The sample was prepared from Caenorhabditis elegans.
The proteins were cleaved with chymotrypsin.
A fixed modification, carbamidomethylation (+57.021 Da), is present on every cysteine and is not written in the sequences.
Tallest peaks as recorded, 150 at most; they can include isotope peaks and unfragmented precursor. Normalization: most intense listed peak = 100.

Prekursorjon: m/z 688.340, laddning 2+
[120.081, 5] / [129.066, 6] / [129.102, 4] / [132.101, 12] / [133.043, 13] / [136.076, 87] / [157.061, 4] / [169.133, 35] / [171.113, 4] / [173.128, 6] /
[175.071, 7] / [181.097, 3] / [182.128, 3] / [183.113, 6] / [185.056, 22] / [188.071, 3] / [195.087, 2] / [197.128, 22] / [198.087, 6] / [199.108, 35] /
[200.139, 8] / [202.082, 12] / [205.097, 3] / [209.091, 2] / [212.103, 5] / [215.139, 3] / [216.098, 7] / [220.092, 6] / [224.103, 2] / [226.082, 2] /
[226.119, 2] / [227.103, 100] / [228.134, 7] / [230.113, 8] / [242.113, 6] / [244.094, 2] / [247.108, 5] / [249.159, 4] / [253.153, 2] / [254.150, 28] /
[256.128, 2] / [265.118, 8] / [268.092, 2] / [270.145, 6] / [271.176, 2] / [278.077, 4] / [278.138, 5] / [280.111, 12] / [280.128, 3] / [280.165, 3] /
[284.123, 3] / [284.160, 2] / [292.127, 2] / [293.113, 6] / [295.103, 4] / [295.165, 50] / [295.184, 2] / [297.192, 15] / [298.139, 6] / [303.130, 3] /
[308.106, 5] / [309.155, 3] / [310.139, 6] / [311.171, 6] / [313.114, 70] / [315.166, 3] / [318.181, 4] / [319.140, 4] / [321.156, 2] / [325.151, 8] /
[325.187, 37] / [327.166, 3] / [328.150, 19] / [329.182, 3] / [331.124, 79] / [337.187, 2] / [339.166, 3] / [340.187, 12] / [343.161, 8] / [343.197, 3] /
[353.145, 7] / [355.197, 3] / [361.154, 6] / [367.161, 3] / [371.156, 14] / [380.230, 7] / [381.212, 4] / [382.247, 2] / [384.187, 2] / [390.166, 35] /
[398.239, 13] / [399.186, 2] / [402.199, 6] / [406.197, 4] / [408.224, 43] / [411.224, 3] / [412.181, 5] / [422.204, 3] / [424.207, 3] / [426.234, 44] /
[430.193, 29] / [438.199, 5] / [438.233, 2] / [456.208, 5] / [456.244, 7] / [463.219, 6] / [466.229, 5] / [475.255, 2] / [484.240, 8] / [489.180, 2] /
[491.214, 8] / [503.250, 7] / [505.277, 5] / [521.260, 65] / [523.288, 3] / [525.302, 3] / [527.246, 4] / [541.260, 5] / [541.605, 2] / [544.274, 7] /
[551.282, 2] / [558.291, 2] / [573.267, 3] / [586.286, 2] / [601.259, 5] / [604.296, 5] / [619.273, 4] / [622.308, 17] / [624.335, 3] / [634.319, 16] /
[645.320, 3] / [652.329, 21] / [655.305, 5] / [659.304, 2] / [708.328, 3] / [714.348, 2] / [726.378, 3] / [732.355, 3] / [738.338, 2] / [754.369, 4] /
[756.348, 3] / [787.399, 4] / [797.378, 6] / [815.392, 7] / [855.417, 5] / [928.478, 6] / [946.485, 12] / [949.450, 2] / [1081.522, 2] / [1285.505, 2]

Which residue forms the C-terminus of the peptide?
L/I (leucine or isoleucine).

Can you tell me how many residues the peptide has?
It has 13 residues.

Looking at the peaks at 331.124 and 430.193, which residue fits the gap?
The gap is 99.069, which matches valine (V), residue mass 99.068.

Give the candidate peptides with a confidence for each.
DSQVPVGATPEYL
How sure: 99%

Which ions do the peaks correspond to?
y_1 = 132.101; imm. Y = 136.076; a_2 = 175.071; b_2-H2O = 185.056; internal GAT-H2O = 212.103; internal VGA = 228.134; internal GAT = 230.113; internal PVG = 254.150; internal ATP = 270.145; y_2 = 295.165; a_3 = 303.130; internal TPE-H2O = 310.139; b_3-H2O = 313.114; internal SQV = 315.166; internal QVP = 325.187; internal GATP = 327.166; internal TPE = 328.150; internal VGAT = 329.182; b_3 = 331.124; internal PEY = 390.166; internal ATPE = 399.186; a_4 = 402.199; y_3-H2O = 406.197; b_4-H2O = 412.181; y_3 = 424.207; internal PVGAT = 426.234; b_4 = 430.193; internal TPEY = 491.214; y_4-H2O = 503.250; y_4 = 521.260; internal PVGATP = 523.288; b_5 = 527.246; y_5-H2O = 604.296; y_5 = 622.308; a_8 = 726.378; y_7-H2O = 732.355; b_8 = 754.369; b_9 = 855.417; y_9-H2O = 928.478; y_9 = 946.485; b_11 = 1081.522

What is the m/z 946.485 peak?
m/z 946.485 is assigned as y_9, that is, the last 9 residues (PVGATPEYL), charge 1+.

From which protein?
26S rRNA (cytosine-C(5))-methyltransferase nsun-1 (nsun-1, Q9TYV5), residues 271 to 283.

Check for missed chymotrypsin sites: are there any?
Yes, 1; the enzyme did not cut after Y12.